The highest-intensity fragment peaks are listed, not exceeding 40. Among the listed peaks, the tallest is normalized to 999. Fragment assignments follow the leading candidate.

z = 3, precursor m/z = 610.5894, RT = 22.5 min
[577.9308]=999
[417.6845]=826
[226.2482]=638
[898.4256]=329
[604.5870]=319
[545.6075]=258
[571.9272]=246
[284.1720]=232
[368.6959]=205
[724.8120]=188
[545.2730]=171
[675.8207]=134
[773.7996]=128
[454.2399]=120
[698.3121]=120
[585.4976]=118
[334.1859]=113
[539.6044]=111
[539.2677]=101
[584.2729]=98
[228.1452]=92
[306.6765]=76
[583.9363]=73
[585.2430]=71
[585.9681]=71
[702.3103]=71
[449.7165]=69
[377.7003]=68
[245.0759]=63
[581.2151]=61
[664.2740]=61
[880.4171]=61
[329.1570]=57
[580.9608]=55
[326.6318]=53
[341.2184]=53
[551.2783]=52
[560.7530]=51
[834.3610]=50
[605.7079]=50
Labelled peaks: {"284.1720": "y2+ +HK", "702.3103": "y6+", "898.4256": "y8+ +PV", "449.7165": "y8++", "329.1570": "b3+ +RGD", "326.6318": "b5++ +RS(+79.97)", "773.7996": "b13++", "880.4171": "y8-H2O+", "334.1859": "b6-H3PO4++", "834.3610": "b7-H3PO4+", "417.6845": "b7-H3PO4++", "724.8120": "b13-H3PO4++", "577.9308": "precursor-H3PO4+++", "604.5870": "precursor-H2O+++", "245.0759": "internal ED"}
Likeliest peptide: RGDRS(+79.97)LS(+79.97)PVSSEDHK
Certainty: 90%
Lower-ranked matches: n/a
Mods: phosphorylation on S5 and phosphorylation on S7 | Formula: C67H114N24O32P2 | Intensity explained: 53% | Cleavages seen: 5 of 14 | Observed mass: 1828.746 Da | Order not shown by the fragments: R1-D3, R4-S5, L6-S7, P8-V9, S10-D13, H14-K15

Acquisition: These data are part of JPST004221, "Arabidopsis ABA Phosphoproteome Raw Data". Sample: Arabidopsis thaliana. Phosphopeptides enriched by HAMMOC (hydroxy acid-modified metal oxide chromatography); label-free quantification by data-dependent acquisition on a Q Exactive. The peptides come from proteins digested with trypsin. The peptide ions were fragmented by HCD; the mass spectrometer was Q Exactive.